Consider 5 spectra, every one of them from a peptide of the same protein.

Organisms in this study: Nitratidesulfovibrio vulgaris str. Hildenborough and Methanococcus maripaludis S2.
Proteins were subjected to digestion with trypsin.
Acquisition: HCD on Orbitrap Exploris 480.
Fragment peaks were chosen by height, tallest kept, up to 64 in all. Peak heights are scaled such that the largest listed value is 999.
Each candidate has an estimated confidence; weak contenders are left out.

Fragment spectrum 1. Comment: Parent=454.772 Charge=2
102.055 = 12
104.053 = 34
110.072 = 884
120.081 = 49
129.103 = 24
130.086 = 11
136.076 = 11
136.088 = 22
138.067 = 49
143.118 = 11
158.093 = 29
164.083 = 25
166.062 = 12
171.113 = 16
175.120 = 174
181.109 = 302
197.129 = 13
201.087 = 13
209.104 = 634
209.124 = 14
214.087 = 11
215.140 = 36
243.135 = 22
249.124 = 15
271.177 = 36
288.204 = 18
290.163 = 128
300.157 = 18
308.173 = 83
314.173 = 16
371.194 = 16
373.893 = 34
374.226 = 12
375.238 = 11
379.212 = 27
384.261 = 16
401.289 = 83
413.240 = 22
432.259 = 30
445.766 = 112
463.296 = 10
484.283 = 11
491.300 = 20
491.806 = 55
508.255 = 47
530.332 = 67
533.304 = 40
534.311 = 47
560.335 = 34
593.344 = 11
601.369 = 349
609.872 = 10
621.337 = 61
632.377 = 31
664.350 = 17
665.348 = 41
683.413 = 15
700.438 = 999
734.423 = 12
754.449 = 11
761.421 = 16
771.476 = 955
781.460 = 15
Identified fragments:
175.120: y1 +R
288.204: y2 +L
401.289: y3 +L
530.332: y4 +E
601.369: y5 +A
700.438: y6 +V
771.476: y7 +A
209.104: b2 +HA
308.173: b3 +V
379.212: b4 +A
508.255: b5 +E
621.337: b6 +L
734.423: b7 +L
158.093: y1-17
271.177: y2-17
384.261: y3-17
683.413: y6-17
754.449: y7-17
290.163: b3-18
181.109: a2
593.344: a6
445.766: prec-18^2
143.118: internal AV-28
171.113: internal AV
201.087: internal AE
300.157: internal VAE
314.173: internal AEL
371.194: internal AVAE
413.240: internal VAEL
102.055: immonium E
110.072: immonium H
Interpretation: HAVAELLR, confident
Further peaks fit a co-eluting peptide: ELMTGVTR [z=2] - b2 243.135, y3 375.238, y4 432.259, y5 533.304, y6 664.350

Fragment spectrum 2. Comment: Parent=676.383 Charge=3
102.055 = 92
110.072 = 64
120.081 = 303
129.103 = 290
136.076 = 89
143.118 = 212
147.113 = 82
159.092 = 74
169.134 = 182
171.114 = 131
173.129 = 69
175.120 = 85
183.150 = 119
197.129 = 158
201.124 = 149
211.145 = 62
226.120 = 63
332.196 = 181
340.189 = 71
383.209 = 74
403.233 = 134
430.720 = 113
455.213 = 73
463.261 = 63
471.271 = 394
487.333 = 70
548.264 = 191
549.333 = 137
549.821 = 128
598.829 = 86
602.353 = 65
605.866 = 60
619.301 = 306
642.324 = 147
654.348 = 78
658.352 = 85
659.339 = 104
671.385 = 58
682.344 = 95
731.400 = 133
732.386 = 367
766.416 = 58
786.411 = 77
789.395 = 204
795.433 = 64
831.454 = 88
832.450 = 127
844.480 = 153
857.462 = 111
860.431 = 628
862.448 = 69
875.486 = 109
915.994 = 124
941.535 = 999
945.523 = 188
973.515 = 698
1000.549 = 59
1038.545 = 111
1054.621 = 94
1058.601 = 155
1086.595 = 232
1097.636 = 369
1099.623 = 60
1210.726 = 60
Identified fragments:
147.113: y1 +K
602.353: y6
731.400: y7 +E
844.480: y8 +L
941.535: y9 +P
471.271: y9^2
1054.621: y10 +L
642.324: b6
789.395: b7 +F
860.431: b8 +A
430.720: b8^2
973.515: b9 +L
1086.595: b10 +L
129.103: y1-18
945.523: a9
1058.601: a10
143.118: internal GL-28
171.114: internal GL
183.150: internal LP-28
211.145: internal LP
332.196: internal FAL
340.189: internal PLE
455.213: internal PLED
102.055: immonium E
120.081: immonium F
Interpretation: RGLEGEFALLPLEDGGLLK, confident

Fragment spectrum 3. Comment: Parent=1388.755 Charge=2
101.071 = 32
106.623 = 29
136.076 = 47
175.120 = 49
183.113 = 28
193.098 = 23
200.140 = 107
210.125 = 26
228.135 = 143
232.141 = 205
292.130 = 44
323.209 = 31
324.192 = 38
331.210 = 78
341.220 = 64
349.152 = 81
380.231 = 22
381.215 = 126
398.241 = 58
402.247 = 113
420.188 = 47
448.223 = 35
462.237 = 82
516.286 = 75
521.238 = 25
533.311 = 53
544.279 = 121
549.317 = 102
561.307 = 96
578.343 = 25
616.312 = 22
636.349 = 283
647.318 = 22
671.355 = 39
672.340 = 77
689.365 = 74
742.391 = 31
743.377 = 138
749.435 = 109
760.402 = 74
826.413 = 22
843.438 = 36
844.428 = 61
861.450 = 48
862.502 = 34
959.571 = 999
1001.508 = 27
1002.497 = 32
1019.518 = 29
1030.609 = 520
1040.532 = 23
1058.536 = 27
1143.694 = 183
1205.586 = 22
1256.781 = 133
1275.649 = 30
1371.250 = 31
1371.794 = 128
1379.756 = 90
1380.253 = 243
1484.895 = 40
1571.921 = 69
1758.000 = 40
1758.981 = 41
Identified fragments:
175.120: y1 +R
232.141: y2 +G
331.210: y3 +V
402.247: y4 +A
549.317: y5 +F
636.349: y6 +S
749.435: y7 +L
959.571: y9 +PL
1030.609: y10 +A
1143.694: y11 +L
1256.781: y12 +L
1371.794: y13 +D
1484.895: y14 +L
1571.921: y15 +S
1758.000: y17 +GE
228.135: b2 +QV
341.220: b3 +I
398.241: b4 +G
561.307: b5 +Y
689.365: b6 +Q
760.402: b7 +A
861.450: b8 +T
1019.518: b10 +GT
1205.586: b12 +GE
210.125: b2-18
323.209: b3-18
324.192: b3-17
380.231: b4-18
381.215: b4-17
544.279: b5-17
671.355: b6-18
672.340: b6-17
742.391: b7-18
743.377: b7-17
843.438: b8-18
844.428: b8-17
1001.508: b10-18
1002.497: b10-17
1058.536: b11-18
101.071: a1
200.140: a2
533.311: a5
1379.756: prec-18^2
292.130: internal YQ
349.152: internal GYQ
420.188: internal GYQA
462.237: internal IGYQ
136.076: immonium Y
1380.253: prec-18^2 isotope
Interpretation: QVIGYQATGTGESLDLLAPLLSFAVGR, confident

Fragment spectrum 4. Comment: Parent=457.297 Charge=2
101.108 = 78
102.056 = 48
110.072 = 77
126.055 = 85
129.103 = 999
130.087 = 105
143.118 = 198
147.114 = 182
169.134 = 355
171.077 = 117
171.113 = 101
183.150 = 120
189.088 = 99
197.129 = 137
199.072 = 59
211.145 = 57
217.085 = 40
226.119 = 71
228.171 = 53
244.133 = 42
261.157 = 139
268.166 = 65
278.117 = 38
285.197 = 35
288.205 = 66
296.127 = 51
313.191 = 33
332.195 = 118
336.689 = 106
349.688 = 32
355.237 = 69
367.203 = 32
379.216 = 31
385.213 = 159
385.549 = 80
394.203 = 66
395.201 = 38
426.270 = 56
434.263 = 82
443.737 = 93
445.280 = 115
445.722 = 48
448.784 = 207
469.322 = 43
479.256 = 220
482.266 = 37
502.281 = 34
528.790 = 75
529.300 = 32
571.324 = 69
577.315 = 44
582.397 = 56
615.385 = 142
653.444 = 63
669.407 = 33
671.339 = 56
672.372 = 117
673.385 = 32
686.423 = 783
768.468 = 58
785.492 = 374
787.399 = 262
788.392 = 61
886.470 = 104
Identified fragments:
147.114: y1 +K
261.157: y2 +N
332.195: y3 +A
445.280: y4 +L
615.385: y6 +GI
686.423: y7 +A
785.492: y8 +V
228.171: b2 +KV
582.397: b6
653.444: b7 +A
129.103: y1-18
130.087: y1-17
244.133: y2-17
768.468: y8-17
211.145: b2-17
101.108: a1
448.784: prec-17^2
355.237: internal AGIL
Interpretation: KVAGILANK, confident
Further peaks fit a co-eluting peptide: ESPVAVDTHSTVK [z=3] - b2 217.085, y4 434.263, y5 571.324, y6 672.372, y7 787.399, y8 886.470

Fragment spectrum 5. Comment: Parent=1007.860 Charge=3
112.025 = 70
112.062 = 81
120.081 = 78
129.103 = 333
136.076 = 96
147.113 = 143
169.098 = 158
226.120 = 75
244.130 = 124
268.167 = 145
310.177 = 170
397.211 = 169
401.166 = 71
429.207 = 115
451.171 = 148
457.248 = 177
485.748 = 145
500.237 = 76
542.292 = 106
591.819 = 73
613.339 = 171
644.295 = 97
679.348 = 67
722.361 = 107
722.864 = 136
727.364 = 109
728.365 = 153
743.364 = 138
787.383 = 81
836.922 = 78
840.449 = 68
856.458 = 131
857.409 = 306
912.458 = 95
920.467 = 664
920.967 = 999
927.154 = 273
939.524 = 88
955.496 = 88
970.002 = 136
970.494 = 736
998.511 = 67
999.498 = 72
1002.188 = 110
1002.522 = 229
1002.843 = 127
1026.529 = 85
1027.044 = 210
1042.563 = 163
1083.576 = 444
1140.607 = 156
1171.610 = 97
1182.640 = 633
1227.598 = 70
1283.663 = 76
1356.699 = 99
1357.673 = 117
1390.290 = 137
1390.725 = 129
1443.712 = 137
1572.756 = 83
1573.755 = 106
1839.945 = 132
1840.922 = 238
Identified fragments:
147.113: y1 +K
310.177: y2 +Y
457.248: y3 +F
613.339: y5 +GV
728.365: y6 +D
856.458: y7 +K
1042.563: y9 +SV
1171.610: y10 +E
1356.699: y12 +GQ
1443.712: y13 +S
722.361: y13^2
1572.756: y14 +E
1839.945: y17 +PAV
920.467: y17^2
970.002: y18^2 +V
1026.529: y19^2 +I
244.130: b2 +KD
644.295: b6
743.364: b7 +V
857.409: b8 +N
429.207: b8^2
970.494: b9 +I
485.748: b9^2
1083.576: b10 +I
542.292: b10^2
1182.640: b11 +V
591.819: b11^2
129.103: y1-18
226.120: b2-18
1002.188: prec-17^3
169.098: internal PA
268.167: internal VPA
397.211: internal PAVE
401.166: internal PSSE
500.237: internal PSSEV
120.081: immonium F
136.076: immonium Y
722.864: y13^2 isotope
920.967: y17^2 isotope
1002.522: prec-17^3 isotope
1573.755: y14 isotope
Interpretation: KDPSSEVNIIVPAVESGQESVKDGVFYK, confident

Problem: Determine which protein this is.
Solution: Rhodanese-like domain protein (DVU_1368, Q72CB5, Nitratidesulfovibrio vulgaris).

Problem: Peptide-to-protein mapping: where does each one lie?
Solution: KDPSSEVNIIVPAVESGQESVKDGVFYK (23-50), HAVAELLR (56-63), RGLEGEFALLPLEDGGLLK (351-369), QVIGYQATGTGESLDLLAPLLSFAVGR (378-404), KVAGILANK (426-434).

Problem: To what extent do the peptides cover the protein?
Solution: 91 of the 540 residues, or 17%.